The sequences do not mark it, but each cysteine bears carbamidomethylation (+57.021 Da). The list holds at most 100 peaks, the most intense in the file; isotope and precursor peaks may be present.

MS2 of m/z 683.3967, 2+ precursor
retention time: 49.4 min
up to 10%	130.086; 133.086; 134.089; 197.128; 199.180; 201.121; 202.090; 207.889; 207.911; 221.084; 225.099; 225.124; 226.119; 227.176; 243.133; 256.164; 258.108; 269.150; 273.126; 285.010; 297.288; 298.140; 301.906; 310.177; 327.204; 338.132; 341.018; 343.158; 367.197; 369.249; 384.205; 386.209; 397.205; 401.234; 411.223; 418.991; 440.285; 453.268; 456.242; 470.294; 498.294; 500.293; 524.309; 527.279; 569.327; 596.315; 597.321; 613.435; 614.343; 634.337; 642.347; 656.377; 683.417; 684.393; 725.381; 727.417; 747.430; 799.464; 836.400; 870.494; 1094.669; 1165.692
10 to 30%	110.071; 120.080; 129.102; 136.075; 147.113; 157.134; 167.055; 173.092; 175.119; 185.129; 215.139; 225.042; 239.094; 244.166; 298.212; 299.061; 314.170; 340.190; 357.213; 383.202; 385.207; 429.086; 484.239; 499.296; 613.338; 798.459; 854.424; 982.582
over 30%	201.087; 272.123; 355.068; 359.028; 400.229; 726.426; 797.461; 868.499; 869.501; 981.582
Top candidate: AEALLAALNVPQR
P(correct): 99%
Mods: none
Monoisotopic mass: 1364.7776 Da
Precursor error: +0.9 ppm
Measured neutral mass: 1364.779 Da
Order taken from the database: A1-E2, P11-Q12
Peak assignments:
- 157.134: int AL-CO
- 173.092: a2
- 175.119: y1
- 185.129: int AL
- 197.128: int VP
- 199.180: int LL-CO
- 201.087: b2
- 202.090: b2 isotope
- 226.119: int PQ
- 227.176: int LL
- 256.164: int LAA
- 272.123: b3
- 273.126: b3 isotope
- 298.212: int ALL
- 314.170: int EAL
- 327.204: int LNV
- 357.213: a4
- 367.197: b4-H2O
- 369.249: int ALLA
- 383.202: y3-NH3
- 384.205: y3-NH3 isotope
- 385.207: b4
- 386.209: b4 isotope
- 400.229: y3
- 401.234: y3 isotope
- 470.294: a5
- 498.294: b5
- 499.296: y4
- 569.327: b6
- 596.315: y5-NH3
- 613.338: y5
- 614.343: y5 isotope
- 726.426: y6
- 797.461: y7
- 798.459: y7 isotope
- 799.464: y7 2nd isotope
- 868.499: y8
- 869.501: y8 isotope
- 981.582: y9
- 982.582: y9 isotope
- 1094.669: y10
- 1165.692: y11

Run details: Digestion: trypsin. MS instrument: Q Exactive | fragmentation: HCD.